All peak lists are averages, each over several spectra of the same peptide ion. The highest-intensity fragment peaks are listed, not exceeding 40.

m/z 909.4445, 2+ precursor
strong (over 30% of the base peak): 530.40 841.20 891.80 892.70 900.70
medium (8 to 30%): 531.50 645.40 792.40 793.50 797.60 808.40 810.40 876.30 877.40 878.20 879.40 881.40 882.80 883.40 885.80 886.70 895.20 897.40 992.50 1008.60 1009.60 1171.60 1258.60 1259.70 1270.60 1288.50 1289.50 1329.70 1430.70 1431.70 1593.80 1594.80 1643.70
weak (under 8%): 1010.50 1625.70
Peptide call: HSYTASYSIYDLNKR
Est. probability: 0.99
Modified residues: none | Chemical formula: C81H120N22O26 | Matched intensity: 65% | Cleavages seen: 12 of 14 | Species: Rattus norvegicus
Peaks accounted for:
530.40,y4
531.50,y4 13C
645.40,y5
792.40,b7-H2O
797.60,y13^2+
808.40,y6
810.40,b7
841.20,y14^2+
897.40,b8
900.70,parent-H2O^2+
992.50,b9-H2O
1008.60,y8
1009.60,y8 13C
1010.50,b9
1171.60,y9
1258.60,y10
1259.70,y10 13C
1270.60,b11-H2O
1288.50,b11
1289.50,b11 13C
1329.70,y11
1430.70,y12
1431.70,y12 13C
1593.80,y13
1594.80,y13 13C
1625.70,b14-H2O
1643.70,b14

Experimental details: The sample analysed here came from Rattus norvegicus. The spectra were recorded with CID fragmentation. Fragment tolerance: 0.5 m/z.